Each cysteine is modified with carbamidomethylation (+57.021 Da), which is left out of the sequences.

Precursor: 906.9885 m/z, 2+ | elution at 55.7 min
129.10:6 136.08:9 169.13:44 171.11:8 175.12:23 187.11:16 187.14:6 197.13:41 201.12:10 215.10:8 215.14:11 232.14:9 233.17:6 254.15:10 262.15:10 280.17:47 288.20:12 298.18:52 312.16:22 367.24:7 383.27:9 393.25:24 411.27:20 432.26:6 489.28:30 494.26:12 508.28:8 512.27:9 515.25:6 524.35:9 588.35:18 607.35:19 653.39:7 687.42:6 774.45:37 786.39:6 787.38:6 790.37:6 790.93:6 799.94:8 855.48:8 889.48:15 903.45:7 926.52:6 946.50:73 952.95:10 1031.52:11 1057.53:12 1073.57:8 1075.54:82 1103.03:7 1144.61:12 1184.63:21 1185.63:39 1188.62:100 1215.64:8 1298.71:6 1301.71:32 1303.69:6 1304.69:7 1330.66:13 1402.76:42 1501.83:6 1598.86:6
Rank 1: DVPVTIIEGDSVVGGISR, secure
PTMs: none; Monoisotopic mass: 1811.9629 Da; Mass error: -0.2 ppm; Matched intensity: 72%; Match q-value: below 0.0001; Protein match: Adrenodoxin reductase (FRAAL2849, Q0RLW0); Position in protein: 27-44; Protein's organism: Frankia alni
Explained peaks: 175.12: y1, 262.15: y2, 432.26: y4, 489.28: y5, 588.35: y6, 687.42: y7, 774.45: y8, 889.48: y9, 946.50: y10, 1075.54: y11, 1188.62: y12, 1301.71: y13, 1402.76: y14, 1501.83: y15, 1598.86: y16, 799.94: y16^2, 215.10: b2, 312.16: b3, 512.27: b5, 1057.53: y11-H2O, 790.93: y16-H2O^2, 494.26: b5-H2O, 607.35: b6-H2O, 187.11: a2, 169.13: internal-VP-CO, 187.14: internal-TI-CO, 197.13: internal-VP, 201.12: internal-VT, 215.14: internal-TI, 280.17: internal-PVT-H2O, 298.18: internal-PVT, 524.35: internal-PVTII, 653.39: internal-PVTIIE
Probable co-eluting peptide: IGLTVDALQIQSIDDGR (2+), giving 171.11: b2, 232.14: y2, 790.37: y7, 903.45: y8, 1031.52: y9, 1215.64: y11, 1330.66: y12

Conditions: Organism of origin: Frankia alni ACN14a. Sample details: strain: ACN14a. Digestion of the proteins employed trypsin. Data were collected on Q Exactive.